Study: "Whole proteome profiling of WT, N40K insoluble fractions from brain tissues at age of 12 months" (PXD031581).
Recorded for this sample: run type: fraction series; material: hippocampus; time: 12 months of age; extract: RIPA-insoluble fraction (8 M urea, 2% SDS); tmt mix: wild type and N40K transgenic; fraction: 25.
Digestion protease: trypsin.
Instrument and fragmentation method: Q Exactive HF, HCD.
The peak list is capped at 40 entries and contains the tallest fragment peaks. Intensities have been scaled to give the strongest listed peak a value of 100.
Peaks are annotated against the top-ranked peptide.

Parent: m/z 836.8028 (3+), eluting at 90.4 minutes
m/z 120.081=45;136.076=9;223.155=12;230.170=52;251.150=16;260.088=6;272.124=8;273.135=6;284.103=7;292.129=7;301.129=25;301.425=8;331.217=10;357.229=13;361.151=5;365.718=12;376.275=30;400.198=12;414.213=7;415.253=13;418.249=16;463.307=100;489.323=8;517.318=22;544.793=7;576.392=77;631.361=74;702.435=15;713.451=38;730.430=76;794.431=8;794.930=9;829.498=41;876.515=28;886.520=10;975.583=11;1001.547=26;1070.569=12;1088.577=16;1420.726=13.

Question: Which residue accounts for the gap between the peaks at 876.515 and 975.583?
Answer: With a residue mass of 99.068, valine (V) matches the gap of 99.068.

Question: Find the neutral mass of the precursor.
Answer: 2507.387 Da. Working: subtract the proton mass 1.00728 from the m/z, then multiply by 3.

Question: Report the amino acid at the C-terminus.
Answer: Lysine, K.

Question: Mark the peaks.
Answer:
y1 +K(tmt) 376.275
y2 +S 463.307
y3 +L 576.392
y4 +H 713.451
y4 2+ 357.229
y5 +Y 876.515
y6 +V 975.583
b1 +(tmt)-T 331.217
b2 +S 418.249
b3 +V 517.318
b4 +N 631.361
b5 +V 730.430
b6 +V 829.498
b7 +G 886.520
b8 +D 1001.547
b9 +S 1088.577
b13 1420.726
y2-H2O 2+ 223.155
b9-H2O 1070.569
a3 489.323
a5 702.435
HL internal 251.150
GDS internal 260.088
VGD internal 272.124
YH-CO internal 273.135
SFG internal 292.129
YH internal 301.129
VYH internal 400.198
YHL internal 414.213
imm. F 120.081
imm. Y 136.076
cleaved tag 230.170

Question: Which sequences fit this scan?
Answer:
1. (tmt)-TSVNVVGDSFGAGIVYHLSK(tmt): 0.99

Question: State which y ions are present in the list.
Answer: y1, y2, y3, y4, y5 and y6.

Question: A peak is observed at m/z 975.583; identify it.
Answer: The peak at m/z 975.583 is the ion y6, which here means the last 6 residues (VYHLSK), charge 1+.